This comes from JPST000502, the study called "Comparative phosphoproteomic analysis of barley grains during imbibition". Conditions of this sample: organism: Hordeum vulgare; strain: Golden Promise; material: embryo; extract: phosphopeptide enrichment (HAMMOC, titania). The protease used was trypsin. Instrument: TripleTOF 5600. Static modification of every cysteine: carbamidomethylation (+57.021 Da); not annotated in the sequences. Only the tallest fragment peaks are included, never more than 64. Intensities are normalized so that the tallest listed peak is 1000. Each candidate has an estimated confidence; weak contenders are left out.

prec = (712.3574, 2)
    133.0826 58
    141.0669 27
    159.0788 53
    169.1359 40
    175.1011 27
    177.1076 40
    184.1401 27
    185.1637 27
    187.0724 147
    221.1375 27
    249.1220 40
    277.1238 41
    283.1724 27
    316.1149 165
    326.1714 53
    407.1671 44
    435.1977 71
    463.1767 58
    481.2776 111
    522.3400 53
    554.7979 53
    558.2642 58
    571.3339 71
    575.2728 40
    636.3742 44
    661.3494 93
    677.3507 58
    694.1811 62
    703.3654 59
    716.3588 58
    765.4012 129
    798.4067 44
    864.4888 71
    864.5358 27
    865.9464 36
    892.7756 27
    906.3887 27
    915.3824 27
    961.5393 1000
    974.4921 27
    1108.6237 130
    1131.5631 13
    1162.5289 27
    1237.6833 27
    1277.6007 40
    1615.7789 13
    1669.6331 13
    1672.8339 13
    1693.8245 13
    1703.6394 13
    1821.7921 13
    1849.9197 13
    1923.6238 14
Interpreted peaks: 636.3742 y5 | 765.4012 y6 | 864.4888 y7 | 961.5393 y8 | 481.2776 y8(2+) | 1108.6237 y9 | 554.7979 y9(2+) | 187.0724 b2 | 316.1149 b3 | 463.1767 b4 | 1277.6007 b11 | 159.0788 a2 | 703.3654 precursor-H2O(2+) | 326.1714 int PVE
Suggested sequence: GEEFPVENYIVK
Assignment confidence: 0.99
Competing matches: none in contention
Mass error: -2.0 ppm
Intensity explained: 61%
Bonds covered: 7 of 11
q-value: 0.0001
Precursor neutral mass: 1422.700 Da
Order not shown by the fragments: G1-E2, N8-V11